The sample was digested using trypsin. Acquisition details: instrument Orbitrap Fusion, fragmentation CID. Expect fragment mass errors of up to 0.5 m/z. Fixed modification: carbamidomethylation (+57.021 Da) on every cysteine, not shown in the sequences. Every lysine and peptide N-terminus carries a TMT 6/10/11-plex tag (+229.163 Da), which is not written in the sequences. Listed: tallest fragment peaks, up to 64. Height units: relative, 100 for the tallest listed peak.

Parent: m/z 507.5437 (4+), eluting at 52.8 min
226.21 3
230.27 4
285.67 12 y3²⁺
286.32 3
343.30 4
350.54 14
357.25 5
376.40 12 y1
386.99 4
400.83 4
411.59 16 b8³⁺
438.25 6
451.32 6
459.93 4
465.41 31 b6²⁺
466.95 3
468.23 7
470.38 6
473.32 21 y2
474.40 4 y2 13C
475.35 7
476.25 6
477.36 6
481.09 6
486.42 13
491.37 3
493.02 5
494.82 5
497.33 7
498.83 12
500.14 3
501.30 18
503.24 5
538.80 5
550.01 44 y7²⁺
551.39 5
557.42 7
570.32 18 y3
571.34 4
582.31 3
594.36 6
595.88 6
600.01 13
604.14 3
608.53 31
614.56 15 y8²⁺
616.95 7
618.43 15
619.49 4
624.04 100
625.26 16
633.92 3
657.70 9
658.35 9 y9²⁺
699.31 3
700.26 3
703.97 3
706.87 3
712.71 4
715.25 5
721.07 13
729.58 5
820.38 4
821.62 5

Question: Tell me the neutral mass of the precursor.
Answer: The m/z less the proton mass (1.00728), all multiplied by 4, is 2026.146 Da.

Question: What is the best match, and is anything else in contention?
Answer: RVNNSEFRPQPPK
Reliability: 0.99

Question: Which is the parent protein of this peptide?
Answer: Ras-related protein Rap-1 (PAPYR_7758, A0ABQ8UHZ1), residues 165 to 177.

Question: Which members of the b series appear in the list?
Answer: b6 and b8.